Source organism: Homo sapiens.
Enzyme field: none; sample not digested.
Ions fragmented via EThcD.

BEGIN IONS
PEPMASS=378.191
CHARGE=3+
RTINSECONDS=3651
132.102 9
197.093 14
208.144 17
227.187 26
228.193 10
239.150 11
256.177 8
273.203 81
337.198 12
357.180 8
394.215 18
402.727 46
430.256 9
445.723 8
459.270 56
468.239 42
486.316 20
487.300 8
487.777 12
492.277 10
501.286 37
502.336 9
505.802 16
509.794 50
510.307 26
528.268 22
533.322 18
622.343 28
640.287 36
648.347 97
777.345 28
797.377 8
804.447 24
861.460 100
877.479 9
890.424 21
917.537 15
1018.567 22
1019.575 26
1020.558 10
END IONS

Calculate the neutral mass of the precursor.
1131.551 Da, obtained as 3 × (m/z − 1.00728).

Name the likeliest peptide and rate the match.
YRMDGHIQL (almost certain)

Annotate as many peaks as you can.
132.102: y1 | 337.198: c2 | 445.723: c7^2+ | 468.239: c3 | 510.307: y4 | 640.287: c5 | 777.345: c6 | 797.377: z7 | 890.424: c7